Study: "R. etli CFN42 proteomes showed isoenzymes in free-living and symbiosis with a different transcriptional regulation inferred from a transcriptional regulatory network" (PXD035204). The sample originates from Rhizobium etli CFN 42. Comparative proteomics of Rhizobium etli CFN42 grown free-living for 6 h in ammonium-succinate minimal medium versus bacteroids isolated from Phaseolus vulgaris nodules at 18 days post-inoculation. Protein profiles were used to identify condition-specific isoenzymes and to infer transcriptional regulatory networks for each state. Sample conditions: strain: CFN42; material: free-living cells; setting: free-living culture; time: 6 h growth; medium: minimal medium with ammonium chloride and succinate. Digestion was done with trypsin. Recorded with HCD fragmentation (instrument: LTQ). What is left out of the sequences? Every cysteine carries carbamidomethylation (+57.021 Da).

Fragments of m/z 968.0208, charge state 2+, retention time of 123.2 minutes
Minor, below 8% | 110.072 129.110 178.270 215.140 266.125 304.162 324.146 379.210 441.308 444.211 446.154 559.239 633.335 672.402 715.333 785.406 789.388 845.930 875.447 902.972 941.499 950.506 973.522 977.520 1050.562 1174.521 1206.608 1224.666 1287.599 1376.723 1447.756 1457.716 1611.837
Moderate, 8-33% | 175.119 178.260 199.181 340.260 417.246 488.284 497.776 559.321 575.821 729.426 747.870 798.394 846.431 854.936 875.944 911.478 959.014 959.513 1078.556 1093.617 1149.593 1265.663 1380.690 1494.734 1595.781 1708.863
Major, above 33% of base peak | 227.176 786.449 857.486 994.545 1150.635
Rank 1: ILLTNDDGVHAGGLAALER, 0.99
Modified residues: none
Calculated monoisotopic mass: 1934.0221 Da
Intensity explained: 90%
Cleavages seen: 18 of 18
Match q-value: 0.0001
Species: Rhizobium etli
Neutral mass: 1934.027 Da
Peak labels: imm(H) = 110.07; y1 = 175.12; a2 = 199.18; int(LT) = 215.14; b2 = 227.18; int(HAG) = 266.13; y2 = 304.16; b3 = 340.26; y3 = 417.25; b4 = 441.31; int(LTND) = 444.21; int(TNDD) = 446.15; y4 = 488.28; y10²⁺ = 497.78; y5 = 559.32; y12²⁺ = 575.82; y13²⁺ = 633.34; y6 = 672.40; y7 = 729.43; y15²⁺ = 747.87; b7 = 785.41; y8 = 786.45; y16-H2O²⁺ = 789.39; y16²⁺ = 798.39; y17-H2O²⁺ = 845.93; y17-NH3²⁺ = 846.43; y17²⁺ = 854.94; y9 = 857.49; y18-NH3²⁺ = 902.97; y18²⁺ = 911.48; b9 = 941.50; precursor-H2O²⁺ = 959.01; precursor-NH3²⁺ = 959.51; y10-NH3 = 977.52; y10 = 994.55; a10 = 1050.56; b10 = 1078.56; y11 = 1093.62; b11 = 1149.59; y12 = 1150.64; b12 = 1206.61; y13 = 1265.66; b14 = 1376.72; y14 = 1380.69; b15 = 1447.76; y15 = 1494.73; y16 = 1595.78; y17 = 1708.86